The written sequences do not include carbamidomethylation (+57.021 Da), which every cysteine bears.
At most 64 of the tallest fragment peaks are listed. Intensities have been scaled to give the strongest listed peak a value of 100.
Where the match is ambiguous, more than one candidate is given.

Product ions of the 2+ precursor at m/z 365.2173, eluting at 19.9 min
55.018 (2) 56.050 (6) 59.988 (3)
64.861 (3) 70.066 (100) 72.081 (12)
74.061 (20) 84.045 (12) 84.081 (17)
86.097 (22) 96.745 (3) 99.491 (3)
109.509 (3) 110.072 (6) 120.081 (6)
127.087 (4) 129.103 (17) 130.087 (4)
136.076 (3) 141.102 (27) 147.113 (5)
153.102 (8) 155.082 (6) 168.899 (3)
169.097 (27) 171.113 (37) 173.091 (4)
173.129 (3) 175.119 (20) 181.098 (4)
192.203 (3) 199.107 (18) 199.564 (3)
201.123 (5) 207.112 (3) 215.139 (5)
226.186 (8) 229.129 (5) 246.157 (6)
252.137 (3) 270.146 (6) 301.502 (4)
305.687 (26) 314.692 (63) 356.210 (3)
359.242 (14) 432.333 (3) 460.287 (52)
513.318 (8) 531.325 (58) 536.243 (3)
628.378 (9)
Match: TPATLAR
Assignment confidence: 99%
Next best: none
Modified residues: none | Theoretical neutral mass: 728.4181 Da | Precursor mass error: +2.7 ppm | Share of listed intensity explained: 78% | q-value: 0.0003 | Precursor neutral mass: 728.420 Da | Residues the ladder does not order: none
Peak labels:
P immonium	70.066
y6^2	314.692
y5	531.325
y4	460.287
a2	171.113
internal PA-28	141.102
internal PA	169.097
y6-18^2	305.687
L/I immonium	86.097
y1	175.119
a1	74.061
b2	199.107
y3	359.242
y6	628.378
y5-18	513.318
y2	246.157
internal AT-18	155.082
b3	270.146
y2-17	229.129
internal TL	215.139
internal AT	173.091
b2-18	181.098
prec-18^2	356.210
b3-18	252.137

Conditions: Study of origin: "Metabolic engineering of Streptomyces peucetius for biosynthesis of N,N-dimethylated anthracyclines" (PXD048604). The material is from Streptomyces peucetius subsp. caesius. Proteolysis: trypsin. Instrument and fragmentation method: Q Exactive HF, HCD.